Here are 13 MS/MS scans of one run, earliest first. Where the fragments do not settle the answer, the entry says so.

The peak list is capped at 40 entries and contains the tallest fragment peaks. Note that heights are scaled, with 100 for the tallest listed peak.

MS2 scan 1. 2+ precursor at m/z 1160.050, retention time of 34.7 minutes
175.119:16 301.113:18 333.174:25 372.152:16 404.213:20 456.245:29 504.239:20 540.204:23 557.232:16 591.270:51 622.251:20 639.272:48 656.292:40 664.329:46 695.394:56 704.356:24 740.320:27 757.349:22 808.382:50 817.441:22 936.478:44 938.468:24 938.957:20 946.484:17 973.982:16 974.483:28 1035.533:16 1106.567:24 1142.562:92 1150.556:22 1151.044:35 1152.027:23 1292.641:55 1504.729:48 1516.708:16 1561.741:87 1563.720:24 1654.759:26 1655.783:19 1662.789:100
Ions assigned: {"y3": 333.17, "y4": 404.21, "y6": 664.33, "y8": 808.38, "y9": 936.48, "y10": 1035.53, "y11": 1106.57, "y13": 1292.64, "y15": 1504.73, "y16": 1561.74, "y17": 1662.79, "y19²⁺": 938.47, "y20²⁺": 973.98, "b3": 301.11, "b4": 372.15, "b6": 557.23, "b7": 656.29, "b8": 757.35, "b18": 1654.76, "b6-NH3": 540.20, "b7-NH3": 639.27, "b8-NH3": 740.32, "parent-H2O²⁺": 1150.56, "parent-NH3²⁺": 1151.04, "y20²⁺ isotope": 974.48}
Top hit: GNEAANVTGPDGEAVKGSPYAADK selected as M+1
Confidence: 99%

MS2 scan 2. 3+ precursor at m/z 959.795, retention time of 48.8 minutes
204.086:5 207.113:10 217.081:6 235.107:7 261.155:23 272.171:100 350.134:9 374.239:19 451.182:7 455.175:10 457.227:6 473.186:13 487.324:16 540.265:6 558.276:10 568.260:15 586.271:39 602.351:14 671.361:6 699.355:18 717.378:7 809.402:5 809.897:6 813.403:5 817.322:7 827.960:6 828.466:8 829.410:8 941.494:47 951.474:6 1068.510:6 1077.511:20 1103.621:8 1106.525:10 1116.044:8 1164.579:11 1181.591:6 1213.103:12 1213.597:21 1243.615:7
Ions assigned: {"y2": 272.17, "y18²⁺": 1116.04, "y19²⁺": 1164.58, "y20²⁺": 1213.10, "b2": 235.11, "b3": 350.13, "b4": 451.18, "a2": 207.11, "y20²⁺ isotope": 1213.60}
Top hit: SFDTPPPPM(ox)EPDHKYYETIVKDPR selected as M+2
Confidence: 85%
Protein: Phosphoglycerate mutase (A0A7M7G4Q8)

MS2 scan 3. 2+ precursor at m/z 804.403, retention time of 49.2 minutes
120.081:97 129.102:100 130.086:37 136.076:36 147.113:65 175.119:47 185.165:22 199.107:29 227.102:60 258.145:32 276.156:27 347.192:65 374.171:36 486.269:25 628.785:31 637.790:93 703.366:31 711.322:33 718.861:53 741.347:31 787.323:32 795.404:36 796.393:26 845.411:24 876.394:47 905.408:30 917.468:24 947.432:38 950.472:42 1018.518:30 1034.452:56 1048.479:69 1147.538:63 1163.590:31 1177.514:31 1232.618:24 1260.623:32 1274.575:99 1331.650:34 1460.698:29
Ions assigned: {"y1": 147.11, "y2": 276.16, "y3": 347.19, "b8": 905.41, "b9": 1034.45, "b10": 1147.54, "b11": 1260.62, "b12": 1331.65, "b13": 1460.70, "y1-H2O": 129.10, "y1-NH3": 130.09, "y2-H2O": 258.15, "a11": 1232.62, "imm(F)": 120.08}
Top hit: RNVFGESDELIAEK selected as M+1
Confidence: 99%
Protein: Triosephosphate isomerase (100114064, A0A7M7IUE0)

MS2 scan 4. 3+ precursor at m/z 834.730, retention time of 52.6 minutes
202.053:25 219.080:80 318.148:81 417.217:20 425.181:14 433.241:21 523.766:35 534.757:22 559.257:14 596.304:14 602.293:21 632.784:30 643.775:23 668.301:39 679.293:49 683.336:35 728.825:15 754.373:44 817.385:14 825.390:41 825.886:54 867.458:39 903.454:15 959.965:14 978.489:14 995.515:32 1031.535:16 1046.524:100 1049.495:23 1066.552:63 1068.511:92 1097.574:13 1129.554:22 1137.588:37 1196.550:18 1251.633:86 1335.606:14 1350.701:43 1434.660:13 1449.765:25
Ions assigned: {"y10": 1068.51, "y10²⁺": 534.76, "y18²⁺": 959.97, "b11²⁺": 632.78, "b12": 1335.61, "b12²⁺": 668.30, "b13": 1434.66, "b10-H2O²⁺": 559.26}
Top hit: SVEMHHEALTEAVPGDNVGFNVK and a sodium ion in place of a proton (+21.982 Da), position not fixed by the fragments
Confidence: 40%

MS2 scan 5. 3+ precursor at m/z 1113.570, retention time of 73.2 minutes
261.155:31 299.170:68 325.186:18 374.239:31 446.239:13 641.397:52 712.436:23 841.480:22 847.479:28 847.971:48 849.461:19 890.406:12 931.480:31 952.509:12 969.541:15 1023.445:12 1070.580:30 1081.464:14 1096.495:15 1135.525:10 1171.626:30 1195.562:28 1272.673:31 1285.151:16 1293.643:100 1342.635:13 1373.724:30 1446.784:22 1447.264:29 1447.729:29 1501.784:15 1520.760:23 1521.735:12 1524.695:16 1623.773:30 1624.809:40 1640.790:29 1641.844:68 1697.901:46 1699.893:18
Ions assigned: {"y2": 261.16, "y3": 374.24, "y6": 641.40, "y7": 712.44, "y8": 841.48, "y9": 969.54, "y10": 1070.58, "y11": 1171.63, "y12": 1272.67, "y13": 1373.72, "y14": 1501.78, "y16": 1697.90, "y16²⁺": 849.46, "b3": 299.17, "b4": 446.24, "b14": 1640.79, "y9-NH3": 952.51, "b8-NH3": 890.41, "b13-NH3": 1524.70, "b14-NH3": 1623.77, "internal PVQ": 325.19}
Top hit: QGIFPSNYVEKYDVPVQTTTTQEAPAVINK selected as M+1
Confidence: 95%
Alternative assignments: QGIFPSN(deam)YVEKYDVPVQTTTTQEAPAVINK 5%
Deamidation and a 13C precursor both add about 1 Da.

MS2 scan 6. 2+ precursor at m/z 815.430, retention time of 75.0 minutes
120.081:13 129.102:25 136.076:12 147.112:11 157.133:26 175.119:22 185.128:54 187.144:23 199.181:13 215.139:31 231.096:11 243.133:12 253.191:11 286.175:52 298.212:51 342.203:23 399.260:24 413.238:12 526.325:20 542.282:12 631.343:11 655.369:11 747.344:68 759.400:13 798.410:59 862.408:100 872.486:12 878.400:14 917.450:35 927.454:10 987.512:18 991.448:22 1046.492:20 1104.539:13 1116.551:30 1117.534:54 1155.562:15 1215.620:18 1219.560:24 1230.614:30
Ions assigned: {"y1": 175.12, "y8": 862.41, "y9": 991.45, "y10": 1104.54, "y11": 1219.56, "b2": 185.13, "b3": 298.21, "b5": 526.33, "y7-H2O": 747.34, "y8-CH4SO": 798.41, "y9-CH4SO": 927.45, "y11-CH4SO": 1155.56, "a2": 157.13, "internal LLD": 342.20}
Top hit: AILLDLEPGTM(ox)DAVR
Confidence: 65%
Alternative assignments: AILLDLEP(ox)GTMDAVR 5%
The peaks do not settle the modification site.

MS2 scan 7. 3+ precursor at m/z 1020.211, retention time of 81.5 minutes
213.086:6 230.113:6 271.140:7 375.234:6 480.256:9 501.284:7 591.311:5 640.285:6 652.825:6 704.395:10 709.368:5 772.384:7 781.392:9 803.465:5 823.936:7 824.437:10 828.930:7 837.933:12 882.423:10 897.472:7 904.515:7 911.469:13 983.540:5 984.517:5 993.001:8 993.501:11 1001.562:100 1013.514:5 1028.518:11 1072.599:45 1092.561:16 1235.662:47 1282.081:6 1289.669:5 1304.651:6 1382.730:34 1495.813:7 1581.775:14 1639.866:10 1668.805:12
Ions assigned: {"y3": 375.23, "y5": 591.31, "y6": 704.40, "y7": 803.47, "y8": 904.52, "y9": 1001.56, "y9²⁺": 501.28, "y10": 1072.60, "y11": 1235.66, "y12": 1382.73, "y13": 1495.81, "y15": 1639.87, "b3": 230.11, "b5": 480.26, "b6": 640.29, "b9": 882.42, "b11": 1092.56, "b13": 1304.65, "b13²⁺": 652.83, "b14²⁺": 709.37, "b16²⁺": 781.39, "b17²⁺": 837.93, "b18²⁺": 911.47, "b19²⁺": 993.00, "b20²⁺": 1028.52, "b16-H2O²⁺": 772.38, "b17-H2O²⁺": 828.93, "internal PD": 213.09, "b19²⁺ isotope": 993.50}
Top hit: GATIHC(cam)GGKPLPDIGSLFYAPTVITDVTR selected as M+2
Confidence: 99%
Protein: Aldehyde dehydrogenase domain-containing protein (100117954, A0A7M7TBB3)

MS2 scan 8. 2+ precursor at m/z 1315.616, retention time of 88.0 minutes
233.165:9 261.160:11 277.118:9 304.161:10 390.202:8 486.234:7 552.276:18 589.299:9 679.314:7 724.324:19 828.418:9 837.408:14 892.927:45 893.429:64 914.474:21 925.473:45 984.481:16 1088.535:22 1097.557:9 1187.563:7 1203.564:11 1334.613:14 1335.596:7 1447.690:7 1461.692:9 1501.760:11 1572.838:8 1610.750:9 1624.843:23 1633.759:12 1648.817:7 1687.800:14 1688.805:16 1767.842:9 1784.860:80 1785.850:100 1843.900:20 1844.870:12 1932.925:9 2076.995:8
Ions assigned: {"y4": 552.28, "y6": 724.32, "y7": 837.41, "y8": 984.48, "y9": 1097.56, "y12": 1461.69, "y14": 1687.80, "y15": 1784.86, "y15²⁺": 892.93, "b2": 261.16, "b3": 390.20, "y15-NH3": 1767.84, "b6-H2O": 679.31, "a2": 233.17, "y15²⁺ isotope": 893.43, "y14 isotope": 1688.81, "y15 isotope": 1785.85}
Top hit: LFEYGSFPPESNYLFLGDYVDR selected as M+2
Confidence: 90%
Protein: Serine/threonine-protein phosphatase (100117237, A0A7M7G476)

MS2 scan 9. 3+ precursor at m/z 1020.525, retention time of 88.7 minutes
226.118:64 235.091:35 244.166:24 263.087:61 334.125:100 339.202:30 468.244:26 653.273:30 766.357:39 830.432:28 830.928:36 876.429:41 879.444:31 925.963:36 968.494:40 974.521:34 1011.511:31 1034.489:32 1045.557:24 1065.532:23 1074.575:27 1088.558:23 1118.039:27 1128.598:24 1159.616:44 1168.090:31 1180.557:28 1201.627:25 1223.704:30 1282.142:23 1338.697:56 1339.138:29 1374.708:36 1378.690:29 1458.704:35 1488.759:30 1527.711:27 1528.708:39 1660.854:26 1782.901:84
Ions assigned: {"y8": 876.43, "y10": 1034.49, "y13": 1374.71, "y22²⁺": 1168.09, "y24²⁺": 1282.14, "y25²⁺": 1338.70}
Top hit: GVPQIEVTFEIDANGILQVSAEDKGTGNR selected as M+2
Confidence: 60%

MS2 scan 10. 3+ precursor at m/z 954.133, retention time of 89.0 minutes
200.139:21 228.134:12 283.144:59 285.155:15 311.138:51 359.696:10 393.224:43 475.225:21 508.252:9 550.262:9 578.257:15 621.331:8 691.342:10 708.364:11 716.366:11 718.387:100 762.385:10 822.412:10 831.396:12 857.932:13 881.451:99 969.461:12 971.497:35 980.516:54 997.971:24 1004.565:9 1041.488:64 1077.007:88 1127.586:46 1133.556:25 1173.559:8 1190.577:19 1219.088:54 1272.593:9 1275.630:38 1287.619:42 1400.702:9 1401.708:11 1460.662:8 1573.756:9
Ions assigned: no ion series assigned
Top hit: unidentified

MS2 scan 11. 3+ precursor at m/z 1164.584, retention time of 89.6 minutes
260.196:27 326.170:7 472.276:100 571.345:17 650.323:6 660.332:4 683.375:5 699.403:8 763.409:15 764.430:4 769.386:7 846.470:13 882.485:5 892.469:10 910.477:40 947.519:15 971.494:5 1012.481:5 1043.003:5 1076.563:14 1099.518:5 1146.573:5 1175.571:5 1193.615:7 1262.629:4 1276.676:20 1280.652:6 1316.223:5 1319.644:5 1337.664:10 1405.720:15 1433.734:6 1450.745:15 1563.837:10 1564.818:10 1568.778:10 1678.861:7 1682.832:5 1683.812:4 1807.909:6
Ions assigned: {"y2": 260.20, "y4": 472.28, "y5": 571.35, "y6": 699.40, "y7": 846.47, "y8": 947.52, "y9": 1076.56, "y11": 1276.68, "y12": 1405.72, "y13": 1568.78, "y14": 1682.83, "b6": 650.32, "b7": 763.41, "b8": 910.48, "b10": 1193.62, "b11": 1280.65, "b12": 1337.66, "b13": 1450.75, "b14": 1563.84, "b15": 1678.86, "b16": 1807.91, "b18²⁺": 1043.00, "y10-NH3": 1146.57, "b8-H2O": 892.47, "b11-H2O": 1262.63, "b12-H2O": 1319.64, "b12-H2O²⁺": 660.33, "a8": 882.49, "internal PDI": 326.17}
Top hit: EGNVIHLFPWSGILDENYELSETFQVPDIK selected as M+2
Confidence: 98%

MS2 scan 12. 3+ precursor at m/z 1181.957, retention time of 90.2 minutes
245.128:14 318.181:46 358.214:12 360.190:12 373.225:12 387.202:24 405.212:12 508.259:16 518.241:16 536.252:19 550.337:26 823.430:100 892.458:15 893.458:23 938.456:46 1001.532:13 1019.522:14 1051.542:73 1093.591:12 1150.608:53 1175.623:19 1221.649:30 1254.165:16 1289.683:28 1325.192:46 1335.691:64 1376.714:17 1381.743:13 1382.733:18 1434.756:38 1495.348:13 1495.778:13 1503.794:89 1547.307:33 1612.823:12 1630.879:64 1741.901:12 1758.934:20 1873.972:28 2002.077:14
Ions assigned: {"y4": 550.34, "y7": 823.43, "y8": 938.46, "y9": 1051.54, "y10": 1150.61, "y11": 1221.65, "y12": 1335.69, "y13": 1434.76, "y15": 1630.88, "y16": 1758.93, "y17": 1873.97, "y18": 2002.08, "y18²⁺": 1001.53, "y20²⁺": 1093.59, "y23²⁺": 1254.17, "y24²⁺": 1289.68, "y25²⁺": 1325.19, "y26²⁺": 1381.74, "y28²⁺": 1503.79, "y29²⁺": 1547.31, "y30²⁺": 1612.82, "b3": 318.18, "b5": 536.25, "b8": 893.46, "b17²⁺": 892.46, "y16-NH3": 1741.90, "b5-H2O": 518.24, "a5": 508.26, "parent-NH3³⁺": 1175.62, "internal PF": 245.13, "internal PFI": 358.21}
Top hit: LGFMSPFIAASAYALKDQPVVNAVIDGTDIVYR selected as M+2
Confidence: 99%
Protein: Dihydrolipoyllysine-residue succinyltransferase component of 2-oxoglutarate dehydrogenase complex, mitochondrial (100120735, A0A7M7G6E5)

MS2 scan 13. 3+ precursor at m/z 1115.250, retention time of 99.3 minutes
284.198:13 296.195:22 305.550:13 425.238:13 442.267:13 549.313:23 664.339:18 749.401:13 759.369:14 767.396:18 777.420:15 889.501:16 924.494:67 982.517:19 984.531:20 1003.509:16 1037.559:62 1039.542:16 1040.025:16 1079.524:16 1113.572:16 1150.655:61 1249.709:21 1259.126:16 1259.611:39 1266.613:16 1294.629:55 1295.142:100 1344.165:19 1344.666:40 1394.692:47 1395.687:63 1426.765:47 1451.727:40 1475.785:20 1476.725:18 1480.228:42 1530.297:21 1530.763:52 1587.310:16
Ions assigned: {"y4": 549.31, "y5": 664.34, "y6": 777.42, "y7": 924.49, "y8": 1037.56, "y9": 1150.66, "y10": 1249.71, "y17²⁺": 1040.03, "y18²⁺": 1113.57, "y20²⁺": 1259.61, "y21²⁺": 1295.14, "y22²⁺": 1344.67, "y24²⁺": 1451.73, "y25²⁺": 1480.23, "y26²⁺": 1530.76, "y27²⁺": 1587.31, "b3": 284.20, "b5": 442.27, "y12-NH3": 1475.79}
Top hit: VALTGLTVAEYFRDQ(deam)EGQDVLLFIDNIFR
Confidence: 60%
Alternative assignments: VALTGLTVAEYFRDQEGQ(deam)DVLLFIDNIFR 35%
The peaks do not settle the modification site.
Protein: ATP synthase subunit beta (A0A7M6UFJ1)

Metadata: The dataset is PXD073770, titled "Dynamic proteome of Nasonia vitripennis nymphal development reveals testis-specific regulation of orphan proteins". Taxon: Nasonia vitripennis. Proteins were cut into peptides with trypsin. Which instrument? Q Exactive HF.